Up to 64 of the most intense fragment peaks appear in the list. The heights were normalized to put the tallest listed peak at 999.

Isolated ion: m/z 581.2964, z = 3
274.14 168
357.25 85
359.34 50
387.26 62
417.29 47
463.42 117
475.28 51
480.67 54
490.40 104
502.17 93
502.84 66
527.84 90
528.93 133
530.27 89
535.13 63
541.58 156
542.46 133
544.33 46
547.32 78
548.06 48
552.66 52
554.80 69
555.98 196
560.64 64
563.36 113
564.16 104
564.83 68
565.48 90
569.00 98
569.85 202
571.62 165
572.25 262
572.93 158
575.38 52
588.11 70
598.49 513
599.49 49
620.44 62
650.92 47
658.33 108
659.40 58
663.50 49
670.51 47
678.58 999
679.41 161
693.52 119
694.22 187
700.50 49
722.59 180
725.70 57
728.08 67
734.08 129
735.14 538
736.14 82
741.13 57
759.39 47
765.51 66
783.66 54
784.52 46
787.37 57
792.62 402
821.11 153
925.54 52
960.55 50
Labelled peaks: 417.29: y3 | 530.27: y4 | 658.33: y5 | 925.54: y8 | 463.42: y8++ | 541.58: y9++ | 598.49: y10++ | 678.58: y11++ | 735.14: y12++ | 490.40: y12+++ | 792.62: y13++ | 528.93: y13+++ | 821.11: y14++ | 274.14: b3 | 387.26: b4 | 547.32: b5 | 663.50: b12++ | 659.40: y5 iso1
Possible peptides:
1. TGDLC[+57.0215]NRPGIQLNQR	firm, 99%
Elemental formula: C70H120N26O24S
Error: -0.9 ppm
Backbone bonds with an ion: 10 of 14

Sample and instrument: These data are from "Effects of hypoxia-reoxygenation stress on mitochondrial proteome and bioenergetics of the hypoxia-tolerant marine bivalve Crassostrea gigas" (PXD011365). Source species: Magallana gigas. Sample conditions: material: gill mitochondria; extract: phosphoprotein-enriched mitochondrial proteins. Proteolysis was carried out with trypsin. Fragments were measured at unit resolution, so match them within 0.5 m/z.